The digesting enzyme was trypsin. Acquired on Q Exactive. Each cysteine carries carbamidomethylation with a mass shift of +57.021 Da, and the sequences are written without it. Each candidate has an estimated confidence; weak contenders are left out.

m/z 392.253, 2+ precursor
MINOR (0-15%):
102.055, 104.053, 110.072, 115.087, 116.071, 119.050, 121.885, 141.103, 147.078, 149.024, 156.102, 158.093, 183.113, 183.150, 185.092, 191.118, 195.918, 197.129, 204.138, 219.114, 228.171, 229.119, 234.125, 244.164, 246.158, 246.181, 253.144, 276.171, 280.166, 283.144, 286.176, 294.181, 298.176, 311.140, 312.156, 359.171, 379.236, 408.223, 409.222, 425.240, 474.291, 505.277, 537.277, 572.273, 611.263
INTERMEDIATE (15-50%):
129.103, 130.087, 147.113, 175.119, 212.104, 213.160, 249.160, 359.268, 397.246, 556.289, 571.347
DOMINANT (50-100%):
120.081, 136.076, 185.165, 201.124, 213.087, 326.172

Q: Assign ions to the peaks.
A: y1-H2O 129.10 | y1-NH3 130.09 | y1 147.11 | a2 185.17 | b2 213.16 | y2-H2O 228.17 | y2 246.18 | y5++ 286.18 | int(VPD) 312.16 | int(PDL) 326.17 | y3 359.27 | a4 397.25 | b4 425.24 | y4 474.29 | y5 571.35

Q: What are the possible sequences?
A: IVPDLVK, very high, 98%

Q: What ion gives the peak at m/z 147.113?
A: The m/z 147.113 peak is y1, meaning the last residue (K), charge 1+.

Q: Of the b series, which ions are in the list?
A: b2 and b4.

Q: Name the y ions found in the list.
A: y1, y2, y3, y4 and y5.

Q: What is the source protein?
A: Phosphoglycerate kinase (pgk-1, P38667), residues 265 to 271.